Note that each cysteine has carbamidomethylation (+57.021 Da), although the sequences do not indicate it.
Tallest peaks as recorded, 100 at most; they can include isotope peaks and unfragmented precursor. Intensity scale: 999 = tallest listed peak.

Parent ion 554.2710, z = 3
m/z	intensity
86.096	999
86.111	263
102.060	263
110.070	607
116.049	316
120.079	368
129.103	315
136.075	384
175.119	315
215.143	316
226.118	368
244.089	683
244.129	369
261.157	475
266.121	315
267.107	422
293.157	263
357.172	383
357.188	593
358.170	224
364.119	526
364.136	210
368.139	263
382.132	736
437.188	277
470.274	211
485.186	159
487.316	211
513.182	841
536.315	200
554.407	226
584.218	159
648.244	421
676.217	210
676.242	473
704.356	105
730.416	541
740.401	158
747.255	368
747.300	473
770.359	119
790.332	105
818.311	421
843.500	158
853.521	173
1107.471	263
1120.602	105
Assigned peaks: 261.157 y2 +NK, 487.316 y4 +LI, 730.416 y6 +NE, 843.500 y7 +I, 267.107 b2 +HE, 382.132 b3 +D, 513.182 b4 +M, 676.242 b5 +Y, 818.311 b7 +AA, 129.103 y1-H2O, 244.129 y2-NH3, 364.119 b3-H2O, 485.186 a4, 648.244 a5, 437.188 int(MYAA), 86.096 imm. L/I, 110.070 imm. H, 136.075 imm. Y
Call: HEDMYAAINELINK
Match probability: 0.99
Precursor mass error: -0.9 ppm; Bond coverage: 8 of 13; From protein: YhbH sigma 54 modulator (yfiA, A6TCK4); Taxon: Klebsiella pneumoniae; Order not fixed by the main ion series: H1-E2, N9-E10, N13-K14

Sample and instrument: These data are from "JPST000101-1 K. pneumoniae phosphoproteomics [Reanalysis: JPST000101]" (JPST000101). Species sampled: Klebsiella pneumoniae. Bacterial proteins digested, phosphopeptides enriched, analysed by LC-MS/MS on a TripleTOF 5600. Experimental condition: extract: phosphopeptide enrichment. Peptides were produced with trypsin as the protease. Data acquired on TripleTOF 5600.